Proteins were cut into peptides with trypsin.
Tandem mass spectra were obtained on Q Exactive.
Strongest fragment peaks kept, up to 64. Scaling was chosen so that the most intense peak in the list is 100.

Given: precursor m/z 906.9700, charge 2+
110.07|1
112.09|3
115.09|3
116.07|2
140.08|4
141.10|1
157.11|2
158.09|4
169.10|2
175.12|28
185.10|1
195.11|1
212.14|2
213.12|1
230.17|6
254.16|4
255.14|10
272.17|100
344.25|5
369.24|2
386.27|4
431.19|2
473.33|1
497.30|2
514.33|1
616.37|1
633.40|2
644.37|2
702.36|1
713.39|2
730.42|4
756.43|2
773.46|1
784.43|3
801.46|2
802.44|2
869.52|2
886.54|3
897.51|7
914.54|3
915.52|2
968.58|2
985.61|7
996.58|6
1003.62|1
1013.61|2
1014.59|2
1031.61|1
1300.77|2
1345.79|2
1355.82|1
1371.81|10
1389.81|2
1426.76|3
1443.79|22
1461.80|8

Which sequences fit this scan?
(tmt)-RQFS(ph)ALVPAFDPR (confidence 0.99)

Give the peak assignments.
112.09 immonium R-NH3; 141.10 internal-PA-CO; 157.11 y1-H2O; 158.09 y1-NH3; 169.10 internal-PA; 175.12 y1; 230.17 cleaved tag; 254.16 y2-H2O; 255.14 y2-NH3; 272.17 y2; 386.27 b1; 431.19 internal-PAFD; 497.30 b2-NH3; 514.33 b2; 633.40 a3; 644.37 b3-NH3; 702.36 y6; 730.42 b4-H3PO4; 801.46 b5-H3PO4; 914.54 b6-H3PO4; 1013.61 b7-H3PO4; 1443.79 b11-H3PO4

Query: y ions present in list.
y1, y2 and y6.